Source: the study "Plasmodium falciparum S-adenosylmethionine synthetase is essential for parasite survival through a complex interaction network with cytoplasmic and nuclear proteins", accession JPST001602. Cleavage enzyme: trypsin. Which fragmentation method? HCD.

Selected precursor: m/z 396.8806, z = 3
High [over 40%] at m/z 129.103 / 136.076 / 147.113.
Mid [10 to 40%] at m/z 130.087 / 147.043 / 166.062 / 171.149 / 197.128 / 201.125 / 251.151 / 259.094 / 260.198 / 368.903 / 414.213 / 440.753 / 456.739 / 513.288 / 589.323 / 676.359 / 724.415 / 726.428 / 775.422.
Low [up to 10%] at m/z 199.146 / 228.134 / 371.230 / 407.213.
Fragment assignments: y1-H2O at 129.103, y1-NH3 at 130.087, immonium Y at 136.076, y1 at 147.113, int(IH) at 251.151, int(EE) at 259.094, y2 at 260.198, y3-H2O at 371.230, b3 at 414.213, y8++ at 456.739, b4 at 513.288, y5 at 589.323, y6 at 676.359, y7 at 775.422
Rank 1: YIHVSAEEIK (0.99)
Error: +1.1 ppm
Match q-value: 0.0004
Observed mass: 1187.620 Da
Order taken from the database: Y1-I2, A6-E8